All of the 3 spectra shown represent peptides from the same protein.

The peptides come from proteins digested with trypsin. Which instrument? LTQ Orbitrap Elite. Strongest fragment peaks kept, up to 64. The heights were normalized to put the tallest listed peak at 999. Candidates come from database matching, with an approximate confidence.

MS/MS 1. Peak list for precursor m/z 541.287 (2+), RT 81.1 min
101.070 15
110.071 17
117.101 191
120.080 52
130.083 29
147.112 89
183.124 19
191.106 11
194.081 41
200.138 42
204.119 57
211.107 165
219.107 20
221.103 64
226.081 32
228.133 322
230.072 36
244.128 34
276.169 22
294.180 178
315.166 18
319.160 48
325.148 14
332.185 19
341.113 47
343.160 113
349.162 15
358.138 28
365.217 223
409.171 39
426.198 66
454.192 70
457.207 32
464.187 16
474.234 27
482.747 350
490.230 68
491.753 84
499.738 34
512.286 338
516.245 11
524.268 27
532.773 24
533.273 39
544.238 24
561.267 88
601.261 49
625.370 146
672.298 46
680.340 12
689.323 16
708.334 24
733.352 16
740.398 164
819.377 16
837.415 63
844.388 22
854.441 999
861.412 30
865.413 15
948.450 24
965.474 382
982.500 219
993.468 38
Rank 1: VQNDIFAFK
Reliability: near certain
Matched peaks: 101.070 immonium Q, 120.080 immonium F, 147.112 y1, 200.138 a2, 211.107 b2-NH3, 228.133 b2, 276.169 y2-H2O, 294.180 y2, 325.148 b3-NH3, 343.160 internal-NDI, 358.138 internal-QND, 365.217 y3, 457.207 b4, 482.747 y8-H2O²⁺, 490.230 internal-NDIF, 491.753 y8²⁺, 512.286 y4, 532.773 prec-NH3²⁺, 625.370 y5, 740.398 y6, 837.415 y7-NH3, 854.441 y7, 965.474 y8-NH3, 982.500 y8

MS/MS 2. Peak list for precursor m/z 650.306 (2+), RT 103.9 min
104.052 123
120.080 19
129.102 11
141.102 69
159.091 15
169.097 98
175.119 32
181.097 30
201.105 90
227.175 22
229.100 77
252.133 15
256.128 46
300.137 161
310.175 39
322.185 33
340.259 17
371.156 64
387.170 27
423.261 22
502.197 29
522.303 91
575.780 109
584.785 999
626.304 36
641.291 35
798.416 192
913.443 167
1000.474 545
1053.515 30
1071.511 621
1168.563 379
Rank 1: MPASDFESIFR
Reliability: near certain
Matched peaks: 104.052 immonium M, 120.080 immonium F, 141.102 internal-PA-CO, 169.097 internal-PA, 175.119 y1, 201.105 a2, 229.100 b2, 256.128 internal-PAS, 300.137 b3, 322.185 y2, 371.156 internal-PASD, 387.170 b4, 502.197 b5, 522.303 y4, 575.780 y10-H2O²⁺, 584.785 y10²⁺, 798.416 y6, 913.443 y7, 1000.474 y8, 1071.511 y9, 1168.563 y10

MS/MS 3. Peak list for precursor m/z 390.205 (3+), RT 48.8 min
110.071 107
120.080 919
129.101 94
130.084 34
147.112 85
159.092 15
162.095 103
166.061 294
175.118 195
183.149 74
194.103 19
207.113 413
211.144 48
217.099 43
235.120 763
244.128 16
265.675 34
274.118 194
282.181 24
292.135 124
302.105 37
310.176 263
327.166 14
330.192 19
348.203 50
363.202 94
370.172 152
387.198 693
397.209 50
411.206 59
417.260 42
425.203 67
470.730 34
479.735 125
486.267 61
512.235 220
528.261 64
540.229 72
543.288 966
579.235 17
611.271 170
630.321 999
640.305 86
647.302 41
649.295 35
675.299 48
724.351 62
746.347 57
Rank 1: IPHPIADDYK
Reliability: near certain
Matched peaks: 110.071 immonium H, 129.101 y1-H2O, 130.084 y1-NH3, 147.112 y1, 183.149 a2, 211.144 b2, 310.176 y2, 330.192 b3-H2O, 348.203 b3, 411.206 y7²⁺, 425.203 y3, 470.730 y8-H2O²⁺, 479.735 y8²⁺, 528.261 y9²⁺, 540.229 y4, 611.271 y5, 724.351 y6

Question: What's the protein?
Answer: Uncharacterized protein (POCTA_138.1.T0120057, A0A8S1SJP5, Paramecium octaurelia).